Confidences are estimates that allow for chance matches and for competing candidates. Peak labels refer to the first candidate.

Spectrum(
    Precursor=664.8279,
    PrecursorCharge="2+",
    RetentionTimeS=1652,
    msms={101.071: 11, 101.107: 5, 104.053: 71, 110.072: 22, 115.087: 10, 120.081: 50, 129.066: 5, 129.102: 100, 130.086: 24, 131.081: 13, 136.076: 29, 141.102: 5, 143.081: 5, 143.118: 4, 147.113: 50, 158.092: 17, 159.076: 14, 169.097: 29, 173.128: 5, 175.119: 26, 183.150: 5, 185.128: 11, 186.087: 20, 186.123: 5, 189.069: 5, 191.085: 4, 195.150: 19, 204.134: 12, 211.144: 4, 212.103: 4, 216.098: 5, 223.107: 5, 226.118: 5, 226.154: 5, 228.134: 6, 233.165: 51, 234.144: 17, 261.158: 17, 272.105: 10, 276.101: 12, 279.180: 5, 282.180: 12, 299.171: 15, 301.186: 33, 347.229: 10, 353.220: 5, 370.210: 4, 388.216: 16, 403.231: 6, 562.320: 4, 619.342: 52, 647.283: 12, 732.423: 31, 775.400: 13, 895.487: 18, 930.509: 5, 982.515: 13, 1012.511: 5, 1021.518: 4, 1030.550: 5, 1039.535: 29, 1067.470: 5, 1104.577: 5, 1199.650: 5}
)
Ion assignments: [(101.071, "Q immonium"), (101.107, "K immonium"), (104.053, "M immonium"), (129.102, "y1-H2O"), (130.086, "y1-NH3"), (131.081, "a2"), (136.076, "Y immonium"), (147.113, "y1"), (159.076, "b2"), (272.105, "b3-H2O"), (276.101, "internal SMG"), (347.229, "y3"), (562.320, "y5"), (619.342, "y6"), (732.423, "y7"), (895.487, "y8"), (982.515, "y9"), (1039.535, "y10")]
Top candidate: ASMGSYIGSQTVK, 99%
Mods: none
Formula: C56H93N15O20S
Mass error: -2.2 ppm
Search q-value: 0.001

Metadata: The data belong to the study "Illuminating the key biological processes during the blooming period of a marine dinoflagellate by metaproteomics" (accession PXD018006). Origin (species): Prorocentrum donghaiense. enzyme=trypsin. How were the spectra acquired? On Q Exactive HF, using HCD.